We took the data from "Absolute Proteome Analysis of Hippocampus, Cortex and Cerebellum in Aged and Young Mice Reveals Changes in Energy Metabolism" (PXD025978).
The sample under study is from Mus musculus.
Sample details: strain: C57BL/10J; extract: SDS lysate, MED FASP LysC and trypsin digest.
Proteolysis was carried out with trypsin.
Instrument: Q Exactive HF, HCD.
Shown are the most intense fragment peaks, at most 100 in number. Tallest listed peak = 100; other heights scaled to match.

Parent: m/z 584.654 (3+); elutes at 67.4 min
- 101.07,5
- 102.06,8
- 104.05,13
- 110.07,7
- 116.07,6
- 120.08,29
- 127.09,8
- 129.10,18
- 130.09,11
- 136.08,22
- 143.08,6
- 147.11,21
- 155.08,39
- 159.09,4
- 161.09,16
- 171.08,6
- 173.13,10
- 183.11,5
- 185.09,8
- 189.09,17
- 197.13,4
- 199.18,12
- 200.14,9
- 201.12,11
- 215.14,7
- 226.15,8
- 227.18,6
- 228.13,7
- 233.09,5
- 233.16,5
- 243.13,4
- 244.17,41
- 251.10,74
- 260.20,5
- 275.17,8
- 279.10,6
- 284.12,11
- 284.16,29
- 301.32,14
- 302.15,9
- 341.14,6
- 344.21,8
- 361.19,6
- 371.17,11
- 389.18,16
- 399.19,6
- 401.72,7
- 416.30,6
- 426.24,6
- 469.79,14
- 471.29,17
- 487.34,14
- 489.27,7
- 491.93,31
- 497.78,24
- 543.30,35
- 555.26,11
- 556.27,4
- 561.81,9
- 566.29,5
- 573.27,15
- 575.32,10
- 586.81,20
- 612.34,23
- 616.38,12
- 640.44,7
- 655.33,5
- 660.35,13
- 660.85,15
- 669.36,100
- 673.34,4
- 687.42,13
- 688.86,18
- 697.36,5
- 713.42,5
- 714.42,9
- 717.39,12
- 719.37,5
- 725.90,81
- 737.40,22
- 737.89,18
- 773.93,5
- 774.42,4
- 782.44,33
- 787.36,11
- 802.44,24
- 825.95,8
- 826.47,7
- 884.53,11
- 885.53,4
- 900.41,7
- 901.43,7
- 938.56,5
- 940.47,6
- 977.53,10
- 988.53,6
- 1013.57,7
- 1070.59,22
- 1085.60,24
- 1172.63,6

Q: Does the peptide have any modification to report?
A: None.

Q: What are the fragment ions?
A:
| m/z | ion |
|---|---|
| 426.24 | y4 |
| 497.78 | y9^2 |
| 561.81 | y10^2 |
| 612.34 | y11^2 |
| 669.36 | y12^2 |
| 725.90 | y13^2 |
| 782.44 | y14^2 |
| 825.95 | y15^2 |
| 189.09 | b2 |
| 977.53 | y9-17 |
| 489.27 | y9-17^2 |
| 660.35 | y12-18^2 |
| 660.85 | y12-17^2 |
| 717.39 | y13-17^2 |
| 773.93 | y14-17^2 |
| 171.08 | b2-18 |
| 284.16 | b3-18 |
| 161.09 | a2 |
| 302.15 | internal FPG |
| 101.07 | imm. Q |
| 120.08 | imm. F |

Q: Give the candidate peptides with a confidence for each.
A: TSLLNTQPPRAFPGPR
Probability: 99%

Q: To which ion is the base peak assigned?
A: Ion: y12^2. m/z: 669.36. Corresponds to the last 12 residues (NTQPPRAFPGPR), charge 2+.

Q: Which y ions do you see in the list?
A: y4, y9, y10, y11, y12, y13, y14 and y15.